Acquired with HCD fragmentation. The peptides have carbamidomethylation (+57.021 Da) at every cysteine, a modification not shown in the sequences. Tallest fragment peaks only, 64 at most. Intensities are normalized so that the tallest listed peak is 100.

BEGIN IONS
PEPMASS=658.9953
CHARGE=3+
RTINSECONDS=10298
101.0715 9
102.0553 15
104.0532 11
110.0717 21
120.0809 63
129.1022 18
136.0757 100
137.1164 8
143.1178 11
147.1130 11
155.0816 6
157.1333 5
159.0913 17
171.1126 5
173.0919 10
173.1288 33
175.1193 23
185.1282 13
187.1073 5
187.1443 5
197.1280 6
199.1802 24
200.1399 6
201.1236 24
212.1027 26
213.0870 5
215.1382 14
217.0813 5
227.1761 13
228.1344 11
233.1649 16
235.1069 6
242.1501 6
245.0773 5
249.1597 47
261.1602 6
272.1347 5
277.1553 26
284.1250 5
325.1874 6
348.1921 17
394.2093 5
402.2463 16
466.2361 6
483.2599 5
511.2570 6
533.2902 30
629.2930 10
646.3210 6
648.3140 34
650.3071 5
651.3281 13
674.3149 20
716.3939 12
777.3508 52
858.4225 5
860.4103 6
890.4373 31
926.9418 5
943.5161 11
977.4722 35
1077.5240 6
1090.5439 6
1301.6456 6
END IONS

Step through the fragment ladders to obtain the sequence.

The precursor at m/z 658.9953 with charge 3+ has a neutral mass of 1973.964 Da.

The y series goes from the C-terminus, and its starting value is water plus a proton (19.018):
y1 175.1193: +156.1015 = R
y3 402.2463: +227.1270 = possibly A + R, or L/I + N, or Q + V
y4 533.2902: +131.0439 = M
y5 648.3140: +115.0238 = D
y6 777.3508: +129.0368 = E
y7 890.4373: +113.0865 = L/I
y8 977.4722: +87.0349 = S
y9 1090.5439: +113.0717 = L/I
y11 1301.6456: +211.1017 = possibly N + P
Taking the last y ion from MH+ leaves 673.33 = unidentified residues

Series: b; read from: N-terminus; start: a proton (1.007):
b2 277.1553: +276.1480 = possibly L/I + Y
b3 348.1921: +71.0368 = A
b4 511.2570: +163.0649 = Y
b5 674.3149: +163.0579 = Y

That gives <gap 276.1480>AYY<gap 211.1017>LSLEDM<gap 227.1270>R; these steps do not settle the rest. Leu and Ile weigh the same, so both are written L.

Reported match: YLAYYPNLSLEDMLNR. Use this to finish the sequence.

276.1480 = YL (calculated 276.147)
211.1017 = PN (calculated 211.096)
227.1270 = LN (calculated 227.127)
The whole peptide comes to 1973.956 Da, against 1973.964 measured.

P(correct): 99%
Fragment assignments:
  136.0757 imm(Y)
  777.3508 y6
  249.1597 a2
  977.4722 y8
  648.3140 y5
  173.1288 internal-LS-CO
  890.4373 y7
  533.2902 y4
  277.1553 b2
  212.1027 internal-PN
  201.1236 internal-LS
  175.1193 y1
  674.3149 b5
  348.1921 b3
  402.2463 y3
  102.0553 imm(E)
  185.1282 internal-LA
  651.3281 y11 2+
  104.0532 imm(M)
  228.1344 internal-NL
  646.3210 a5
  325.1874 internal-PNL
  1090.5439 y9
  1301.6456 y11
  511.2570 b4
  235.1069 internal-AY
  200.1399 internal-NL-CO
  245.0773 internal-ED
  157.1333 internal-LA-CO
  272.1347 y2-NH3
  217.0813 internal-ED-CO
  483.2599 a4